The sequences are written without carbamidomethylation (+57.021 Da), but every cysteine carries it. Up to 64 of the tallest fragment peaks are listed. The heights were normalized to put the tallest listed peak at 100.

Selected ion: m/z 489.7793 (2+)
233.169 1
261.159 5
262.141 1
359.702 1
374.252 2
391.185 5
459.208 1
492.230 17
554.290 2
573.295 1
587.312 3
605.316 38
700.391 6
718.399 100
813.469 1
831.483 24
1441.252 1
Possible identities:
- FLLLTEDK (prob. 99%)
PTMs: none; Formula: C46H75N9O14; Mass error: +0.7 ppm; Explained intensity: 97%; Order not fixed by the main ion series: D7-K8
Fragment assignments: 262.141 [y2], 391.185 [y3], 492.230 [y4], 605.316 [y5], 718.399 [y6], 359.702 [y6++], 831.483 [y7], 261.159 [b2], 587.312 [y5-H2O], 700.391 [y6-H2O], 813.469 [y7-H2O], 233.169 [a2], 459.208 [int(LTED)]

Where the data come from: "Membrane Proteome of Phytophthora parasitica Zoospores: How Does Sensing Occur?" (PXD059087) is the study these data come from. Organism(s): Phytophthora nicotianae. Sample conditions: material: zoospore cell body membrane fraction; time: zoospore stage; medium: V8 liquid medium, then 2% water agar for 7 days, zoospores released in water; extract: membrane-enriched (Mem-PER), SDS-PAGE gel band in-gel tryptic digest. Proteins were cut into peptides with trypsin. Spectrometer: timsTOF Pro.